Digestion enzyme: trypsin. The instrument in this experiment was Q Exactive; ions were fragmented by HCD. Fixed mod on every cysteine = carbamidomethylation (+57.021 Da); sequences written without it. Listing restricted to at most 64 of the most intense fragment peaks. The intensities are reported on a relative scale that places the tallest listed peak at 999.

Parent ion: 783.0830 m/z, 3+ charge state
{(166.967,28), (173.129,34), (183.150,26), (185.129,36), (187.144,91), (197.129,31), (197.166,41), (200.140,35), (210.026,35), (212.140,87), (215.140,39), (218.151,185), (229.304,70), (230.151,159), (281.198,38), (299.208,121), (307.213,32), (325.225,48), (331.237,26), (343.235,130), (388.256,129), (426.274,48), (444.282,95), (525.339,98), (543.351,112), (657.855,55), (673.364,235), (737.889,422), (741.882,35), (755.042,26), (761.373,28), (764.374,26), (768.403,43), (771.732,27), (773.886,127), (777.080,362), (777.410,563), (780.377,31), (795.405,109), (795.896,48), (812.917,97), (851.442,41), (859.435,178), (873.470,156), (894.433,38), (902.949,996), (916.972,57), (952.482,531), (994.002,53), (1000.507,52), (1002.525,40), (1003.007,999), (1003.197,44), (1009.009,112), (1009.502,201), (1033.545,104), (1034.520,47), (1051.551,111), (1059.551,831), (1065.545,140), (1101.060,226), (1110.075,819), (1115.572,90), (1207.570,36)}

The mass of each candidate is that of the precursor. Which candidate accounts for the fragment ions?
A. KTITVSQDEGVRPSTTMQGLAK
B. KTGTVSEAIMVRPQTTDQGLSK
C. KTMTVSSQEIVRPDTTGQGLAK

A (KTITVSQDEGVRPSTTMQGLAK).

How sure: secure
Ions assigned:
mz,ion
218.151,y2
331.237,y3
388.256,y4
1033.545,y10
673.364,y13²⁺
737.889,y14²⁺
795.405,y15²⁺
859.435,y16²⁺
902.949,y17²⁺
952.482,y18²⁺
1003.007,y19²⁺
1110.075,y21²⁺
230.151,b2
343.235,b3
444.282,b4
543.351,b5
873.470,b8
657.855,b12²⁺
1009.009,b19²⁺
1065.545,b20²⁺
1101.060,b21²⁺
200.140,y2-H2O
894.433,y17-NH3²⁺
994.002,y19-H2O²⁺
212.140,b2-H2O
325.225,b3-H2O
426.274,b4-H2O
525.339,b5-H2O
777.080,precursor-H2O³⁺
777.410,precursor-NH3³⁺
185.129,internal LA
187.144,internal TI-CO
197.129,internal TI-H2O
215.140,internal TI